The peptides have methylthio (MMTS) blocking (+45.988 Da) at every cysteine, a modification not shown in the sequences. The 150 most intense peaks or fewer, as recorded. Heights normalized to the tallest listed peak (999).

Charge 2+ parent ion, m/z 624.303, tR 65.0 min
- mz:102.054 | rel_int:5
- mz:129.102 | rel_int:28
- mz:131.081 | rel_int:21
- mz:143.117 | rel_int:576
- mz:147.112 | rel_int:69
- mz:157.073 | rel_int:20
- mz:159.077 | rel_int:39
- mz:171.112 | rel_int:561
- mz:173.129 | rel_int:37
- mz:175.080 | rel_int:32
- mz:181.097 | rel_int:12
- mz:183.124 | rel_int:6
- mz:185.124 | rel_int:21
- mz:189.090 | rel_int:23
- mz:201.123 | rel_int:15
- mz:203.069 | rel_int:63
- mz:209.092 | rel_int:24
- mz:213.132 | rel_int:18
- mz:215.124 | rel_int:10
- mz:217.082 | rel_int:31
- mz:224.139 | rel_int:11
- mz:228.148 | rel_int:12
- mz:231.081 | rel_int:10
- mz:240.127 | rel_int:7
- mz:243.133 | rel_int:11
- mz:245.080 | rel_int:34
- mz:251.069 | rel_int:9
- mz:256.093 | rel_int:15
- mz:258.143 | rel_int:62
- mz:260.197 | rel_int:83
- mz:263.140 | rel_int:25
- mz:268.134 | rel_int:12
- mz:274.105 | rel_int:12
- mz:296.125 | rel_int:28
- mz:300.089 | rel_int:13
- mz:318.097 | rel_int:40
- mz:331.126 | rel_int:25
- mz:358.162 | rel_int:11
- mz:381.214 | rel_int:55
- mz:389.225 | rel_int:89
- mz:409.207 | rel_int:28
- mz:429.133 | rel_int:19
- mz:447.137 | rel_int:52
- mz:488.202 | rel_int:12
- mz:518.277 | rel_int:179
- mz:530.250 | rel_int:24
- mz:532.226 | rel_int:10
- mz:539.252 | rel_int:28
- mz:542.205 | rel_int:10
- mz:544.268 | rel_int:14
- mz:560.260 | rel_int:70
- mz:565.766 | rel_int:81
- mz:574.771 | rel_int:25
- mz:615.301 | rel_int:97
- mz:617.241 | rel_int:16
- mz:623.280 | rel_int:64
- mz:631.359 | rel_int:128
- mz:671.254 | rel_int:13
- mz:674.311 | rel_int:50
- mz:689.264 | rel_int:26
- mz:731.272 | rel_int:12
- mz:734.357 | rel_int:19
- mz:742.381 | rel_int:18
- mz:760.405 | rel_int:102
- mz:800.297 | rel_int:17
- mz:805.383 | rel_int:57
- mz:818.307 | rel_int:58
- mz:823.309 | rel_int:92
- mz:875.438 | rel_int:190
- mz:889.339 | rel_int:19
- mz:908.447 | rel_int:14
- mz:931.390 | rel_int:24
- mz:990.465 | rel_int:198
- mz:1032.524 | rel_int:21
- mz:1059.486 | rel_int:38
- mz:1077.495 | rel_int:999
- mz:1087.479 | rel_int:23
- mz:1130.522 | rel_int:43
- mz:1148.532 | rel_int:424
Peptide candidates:
- VASDDEIEELK (99%)
Mods: none | Molecular formula: C52H86N12O23 | Theoretical neutral mass: 1246.5929 Da | Cleavages seen: 9 of 10 | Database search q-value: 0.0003 | From protein: F-BAR domain-containing protein (HPBE_LOCUS9834, A0A3P7ZEG5) | Neutral mass: 1246.591 Da | Residues the ladder does not order: none
Peak assignments:
1077.495 → y9
143.117 → a2
171.112 → b2
1148.532 → y10
990.465 → y8
875.438 → y7
518.277 → y4
631.359 → y5
760.405 → y6
615.301 → precursor-H2O²⁺
260.197 → y2
565.766 → y10-H2O²⁺
147.112 → y1
258.143 → b3
447.137 → internal SDDE
1130.522 → y10-H2O
159.077 → internal AS
1059.486 → y9-H2O
539.252 → y9²⁺
129.102 → y1-H2O
574.771 → y10²⁺
530.250 → y9-H2O²⁺
131.081 → internal AS-CO
617.241 → b6
256.093 → internal ASD-H2O
274.105 → internal ASD
488.202 → b5
243.133 → internal EI
358.162 → internal DEI
102.054 → E immonium

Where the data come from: The sample under study is from Heligmosomoides polygyrus bakeri. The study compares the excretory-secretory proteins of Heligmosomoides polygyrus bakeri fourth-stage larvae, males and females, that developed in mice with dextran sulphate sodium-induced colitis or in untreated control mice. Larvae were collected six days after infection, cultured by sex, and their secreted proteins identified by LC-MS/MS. Sample conditions: material: excretory-secretory products; time: L4 stage (6 days post infection). Protein digestion was performed with trypsin. Spectra from LTQ Orbitrap Elite.